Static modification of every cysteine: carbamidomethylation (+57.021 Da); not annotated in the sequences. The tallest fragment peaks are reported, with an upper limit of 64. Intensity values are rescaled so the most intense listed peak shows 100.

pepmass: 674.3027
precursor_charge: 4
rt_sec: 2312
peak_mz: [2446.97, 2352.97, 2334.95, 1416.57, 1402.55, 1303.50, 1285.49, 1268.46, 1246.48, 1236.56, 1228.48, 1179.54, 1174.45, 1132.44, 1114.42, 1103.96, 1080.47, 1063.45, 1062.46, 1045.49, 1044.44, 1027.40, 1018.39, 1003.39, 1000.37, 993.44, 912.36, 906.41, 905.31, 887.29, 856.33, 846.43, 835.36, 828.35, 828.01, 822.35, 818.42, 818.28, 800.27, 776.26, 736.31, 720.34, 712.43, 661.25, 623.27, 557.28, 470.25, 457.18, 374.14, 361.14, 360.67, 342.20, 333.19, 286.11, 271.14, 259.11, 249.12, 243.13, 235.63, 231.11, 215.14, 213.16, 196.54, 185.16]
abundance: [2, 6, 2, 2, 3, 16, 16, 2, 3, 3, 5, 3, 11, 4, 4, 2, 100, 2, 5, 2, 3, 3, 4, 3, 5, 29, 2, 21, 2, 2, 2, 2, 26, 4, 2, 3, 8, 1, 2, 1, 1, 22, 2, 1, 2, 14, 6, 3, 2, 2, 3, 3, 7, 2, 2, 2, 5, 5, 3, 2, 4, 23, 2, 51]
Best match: VLEFDCEHSINNGVSSADYSHGTR - confident, 99%
PTMs: only the fixed ones | Elemental formula: C112H168N34O42S | Theoretical neutral mass: 2693.1776 Da | Error: +1.5 ppm | Share of listed intensity explained: 72% | Bonds covered: 12 of 23 | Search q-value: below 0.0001 | Taxon: Sordaria macrospora | Observed mass: 2693.182 Da | Order not shown by the fragments: V1-L2, F4-N12, G22-R24
Peak assignments: a2 (185.16), b2 (213.16), int LE-CO (215.14), y4^2 (235.63), int LE (243.13), int NGV (271.14), int NNG (286.11), y3 (333.19), b3 (342.20), y6^2 (360.67), int SSAD (361.14), y4 (470.25), y5 (557.28), y6 (720.34), y22^3 (828.01), y22^3 13C (828.35), y7 (835.36), y8 (906.41), y9 (993.44), y10-H2O (1062.46), y10-NH3 (1063.45), y10 (1080.47), b20-H2O^2 (1103.96), y11 (1179.54), y12 (1236.56), y21-H2O (2334.95), y21 (2352.97)

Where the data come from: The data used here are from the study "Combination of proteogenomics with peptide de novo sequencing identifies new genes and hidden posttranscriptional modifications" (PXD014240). Sampled organism(s): Sordaria macrospora. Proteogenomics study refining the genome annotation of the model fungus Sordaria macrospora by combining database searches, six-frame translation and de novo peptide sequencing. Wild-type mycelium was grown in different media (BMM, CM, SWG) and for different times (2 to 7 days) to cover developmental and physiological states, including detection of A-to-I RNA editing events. The sample: strain: R19027 (wild type); genotype: wild type; genome: PRJNA391581; material: mycelium; time: 7 days; medium: BMM liquid medium; method: trypsin digestion, pH 8. Digestion protease: trypsin.